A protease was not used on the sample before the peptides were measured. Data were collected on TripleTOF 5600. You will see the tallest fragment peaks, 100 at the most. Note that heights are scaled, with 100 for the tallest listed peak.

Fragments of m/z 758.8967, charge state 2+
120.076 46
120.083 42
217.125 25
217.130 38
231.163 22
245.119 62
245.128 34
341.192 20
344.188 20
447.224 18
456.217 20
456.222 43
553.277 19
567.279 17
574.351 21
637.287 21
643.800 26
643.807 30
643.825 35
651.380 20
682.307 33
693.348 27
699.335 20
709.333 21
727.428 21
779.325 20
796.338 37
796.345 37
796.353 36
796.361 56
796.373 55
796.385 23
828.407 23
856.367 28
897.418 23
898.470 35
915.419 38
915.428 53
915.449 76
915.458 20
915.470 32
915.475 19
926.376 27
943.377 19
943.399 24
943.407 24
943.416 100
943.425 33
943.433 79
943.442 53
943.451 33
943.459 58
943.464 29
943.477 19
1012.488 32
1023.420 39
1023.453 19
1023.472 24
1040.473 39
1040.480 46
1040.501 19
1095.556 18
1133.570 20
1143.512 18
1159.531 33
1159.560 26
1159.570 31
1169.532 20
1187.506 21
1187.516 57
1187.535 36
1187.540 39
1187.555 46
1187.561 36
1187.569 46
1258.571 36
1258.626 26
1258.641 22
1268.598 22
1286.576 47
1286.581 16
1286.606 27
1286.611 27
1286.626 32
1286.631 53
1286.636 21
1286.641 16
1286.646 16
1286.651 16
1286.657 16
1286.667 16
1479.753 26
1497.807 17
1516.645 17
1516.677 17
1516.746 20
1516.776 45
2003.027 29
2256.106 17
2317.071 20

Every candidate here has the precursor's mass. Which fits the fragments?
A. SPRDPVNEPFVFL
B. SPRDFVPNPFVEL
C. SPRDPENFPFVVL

C.

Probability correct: 0.99
Peak labels:
b7	796.361
a8	915.428
b10	1187.555
b9	1040.480
precursor	1516.776
b4	456.222
immonium F	120.083
b8	943.425
b6	682.307
a9	1012.488
y10-NH3	1159.570
b11^2+	643.807
b8-NH3	926.376
b11	1286.611
b12^2+	693.348
a11	1258.626
a10	1159.560
b11-H2O	1268.598
y2	231.163
y5	574.351
b10-H2O	1169.532
b3	341.192
b7-NH3	779.325
b9-NH3	1023.453
b5	553.277